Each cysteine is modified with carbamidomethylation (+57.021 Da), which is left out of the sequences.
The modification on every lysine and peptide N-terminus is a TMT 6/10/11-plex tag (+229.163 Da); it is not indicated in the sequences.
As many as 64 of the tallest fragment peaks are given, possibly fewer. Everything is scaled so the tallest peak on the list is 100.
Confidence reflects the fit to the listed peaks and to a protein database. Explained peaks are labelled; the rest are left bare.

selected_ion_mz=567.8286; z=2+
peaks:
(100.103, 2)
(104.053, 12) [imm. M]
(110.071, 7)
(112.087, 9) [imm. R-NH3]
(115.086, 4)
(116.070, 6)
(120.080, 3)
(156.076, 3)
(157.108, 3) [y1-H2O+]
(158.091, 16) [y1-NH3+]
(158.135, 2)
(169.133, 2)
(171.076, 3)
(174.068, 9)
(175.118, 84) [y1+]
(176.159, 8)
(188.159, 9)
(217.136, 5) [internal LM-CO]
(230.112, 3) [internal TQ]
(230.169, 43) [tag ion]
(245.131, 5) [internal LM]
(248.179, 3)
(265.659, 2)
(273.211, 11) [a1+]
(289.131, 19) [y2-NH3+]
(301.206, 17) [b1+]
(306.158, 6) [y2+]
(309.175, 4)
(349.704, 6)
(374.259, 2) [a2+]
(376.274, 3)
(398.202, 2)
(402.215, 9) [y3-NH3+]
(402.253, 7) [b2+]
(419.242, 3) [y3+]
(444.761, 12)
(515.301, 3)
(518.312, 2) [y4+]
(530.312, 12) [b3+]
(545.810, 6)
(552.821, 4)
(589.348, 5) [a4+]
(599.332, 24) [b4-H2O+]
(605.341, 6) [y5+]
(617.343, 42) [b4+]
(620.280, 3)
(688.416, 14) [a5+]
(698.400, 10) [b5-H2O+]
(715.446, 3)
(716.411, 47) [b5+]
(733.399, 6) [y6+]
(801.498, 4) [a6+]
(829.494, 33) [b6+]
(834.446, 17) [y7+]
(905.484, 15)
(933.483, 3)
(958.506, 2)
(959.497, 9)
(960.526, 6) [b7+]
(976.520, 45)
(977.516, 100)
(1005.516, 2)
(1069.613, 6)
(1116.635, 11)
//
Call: ATQSVLMR
Match probability: 99%
Alternative assignments: n/a
Modified residues: only the fixed ones | Elemental formula: C45[13C]4H88N13[15N]O14S | Share of listed intensity explained: 61% | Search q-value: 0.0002 | Protein's organism: Nematostella vectensis | Measured neutral mass: 1133.643 Da | Order taken from the database: none

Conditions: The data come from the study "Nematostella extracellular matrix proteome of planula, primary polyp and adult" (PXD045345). The sample originates from Nematostella vectensis. Sample conditions: material: decellularized mesoglea (extracellular matrix). The proteins underwent trypsin digestion. What were the spectra measured on? Q Exactive.